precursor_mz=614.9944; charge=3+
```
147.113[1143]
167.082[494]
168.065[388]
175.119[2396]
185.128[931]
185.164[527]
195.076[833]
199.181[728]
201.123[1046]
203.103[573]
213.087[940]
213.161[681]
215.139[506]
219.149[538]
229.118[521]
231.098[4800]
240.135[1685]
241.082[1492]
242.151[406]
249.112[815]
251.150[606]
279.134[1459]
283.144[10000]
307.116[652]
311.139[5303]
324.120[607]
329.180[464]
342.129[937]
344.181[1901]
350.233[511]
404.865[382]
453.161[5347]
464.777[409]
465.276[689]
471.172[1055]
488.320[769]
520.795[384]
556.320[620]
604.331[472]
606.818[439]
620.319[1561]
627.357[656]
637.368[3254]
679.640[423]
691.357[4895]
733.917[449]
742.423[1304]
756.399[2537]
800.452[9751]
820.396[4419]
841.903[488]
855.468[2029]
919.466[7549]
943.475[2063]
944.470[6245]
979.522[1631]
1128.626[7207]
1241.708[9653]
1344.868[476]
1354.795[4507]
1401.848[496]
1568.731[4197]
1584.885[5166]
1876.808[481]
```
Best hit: EETEIIAEKPVTQLDK 99%
Calculated mass: 1841.9622 Da | Precursor error: -0.5 ppm | Share of listed intensity explained: 37% | Bond coverage: 9 of 15 | Source protein: E3 ubiquitin-protein ligase DZIP3 (Dzip3, Q7TPV2) | Residues: 22-37 | Organism: Mus musculus | Precursor neutral mass: 1841.961 Da
Assignments:
* 147.11 = y1
* 231.10 = a2
* 241.08 = b2-H2O
* 329.18 = int. AEK
* 342.13 = b3-H2O
* 344.18 = int. TEI
* 464.78 = y8^2
* 471.17 = b4-H2O
* 604.33 = y5
* 742.42 = y13^2
* 800.45 = y7
* 1128.63 = y10
* 1241.71 = y11
* 1354.80 = y12
* 1584.89 = y14

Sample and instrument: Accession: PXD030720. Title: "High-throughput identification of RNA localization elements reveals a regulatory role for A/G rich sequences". The biological material was derived from Mus musculus. Cleaved with trypsin. Spectrometer: Q Exactive HF. The peak lists were processed by MaxQuant, which moves fragments of known charge to their 1+ m/z.